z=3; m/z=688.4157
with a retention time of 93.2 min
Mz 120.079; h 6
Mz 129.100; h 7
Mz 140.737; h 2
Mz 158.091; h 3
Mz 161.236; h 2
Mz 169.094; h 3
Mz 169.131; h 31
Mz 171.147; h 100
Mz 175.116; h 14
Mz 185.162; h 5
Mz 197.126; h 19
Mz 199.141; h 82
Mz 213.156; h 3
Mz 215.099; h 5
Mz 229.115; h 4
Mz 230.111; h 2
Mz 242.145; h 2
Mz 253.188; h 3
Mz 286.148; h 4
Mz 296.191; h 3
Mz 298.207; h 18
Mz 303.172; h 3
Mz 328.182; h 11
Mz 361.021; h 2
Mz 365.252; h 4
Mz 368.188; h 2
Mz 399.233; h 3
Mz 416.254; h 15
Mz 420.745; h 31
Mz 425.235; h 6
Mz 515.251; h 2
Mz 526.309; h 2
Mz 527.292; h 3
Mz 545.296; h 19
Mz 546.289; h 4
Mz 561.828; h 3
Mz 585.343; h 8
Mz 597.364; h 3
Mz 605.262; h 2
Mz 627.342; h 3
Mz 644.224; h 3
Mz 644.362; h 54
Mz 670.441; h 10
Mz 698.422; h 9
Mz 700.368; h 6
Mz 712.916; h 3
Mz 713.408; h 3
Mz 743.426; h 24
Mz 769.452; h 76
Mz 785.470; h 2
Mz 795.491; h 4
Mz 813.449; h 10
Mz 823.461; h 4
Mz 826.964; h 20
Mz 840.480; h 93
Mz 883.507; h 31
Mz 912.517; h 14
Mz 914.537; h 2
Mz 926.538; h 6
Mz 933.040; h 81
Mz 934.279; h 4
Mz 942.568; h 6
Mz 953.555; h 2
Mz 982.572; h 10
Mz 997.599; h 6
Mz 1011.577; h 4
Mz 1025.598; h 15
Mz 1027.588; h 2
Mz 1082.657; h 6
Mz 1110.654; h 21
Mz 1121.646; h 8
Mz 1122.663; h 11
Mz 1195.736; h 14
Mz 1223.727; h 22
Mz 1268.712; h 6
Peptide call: VVVLDIRFPALPVVELQR
Assignment confidence: confident, 99%
Modified residues: none; Precursor error: -2.4 ppm; Backbone bonds with an ion: 16 of 17; Observed mass: 2062.225 Da; Stretches of unproven order: P9-A10
Matched peaks:
| m/z | ion |
|---|---|
| 175.116 | y1 |
| 303.172 | y2 |
| 416.254 | y3 |
| 545.296 | y4 |
| 644.362 | y5 |
| 743.426 | y6 |
| 840.480 | y7 |
| 420.745 | y7++ |
| 953.555 | y8 |
| 1121.646 | y10 |
| 1268.712 | y11 |
| 712.916 | y12++ |
| 769.452 | y13++ |
| 826.964 | y14++ |
| 883.507 | y15++ |
| 933.040 | y16++ |
| 982.572 | y17++ |
| 199.141 | b2 |
| 298.207 | b3 |
| 795.491 | b7 |
| 942.568 | b8 |
| 1110.654 | b10 |
| 1223.727 | b11 |
| 158.091 | y1-NH3 |
| 286.148 | y2-NH3 |
| 399.233 | y3-NH3 |
| 627.342 | y5-NH3 |
| 823.461 | y7-NH3 |
| 171.147 | a2 |
| 1082.657 | a10 |
| 1195.736 | a11 |
| 169.094 | int. PA |
| 169.131 | int. PV-CO |
| 185.162 | int. VL-CO |
| 197.126 | int. PV |
| 213.156 | int. VL |
| 229.115 | int. LD |
| 242.145 | int. LQ |
| 296.191 | int. PVV |
| 328.182 | int. VLD |
| 425.235 | int. PVVE |
| 120.079 | immonium F |

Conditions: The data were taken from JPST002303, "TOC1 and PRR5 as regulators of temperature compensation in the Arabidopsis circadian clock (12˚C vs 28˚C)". Organism of origin: Arabidopsis thaliana. The peptides come from proteins digested with trypsin. The mass spectrometer used was Orbitrap Exploris 480, with HCD as the fragmentation method.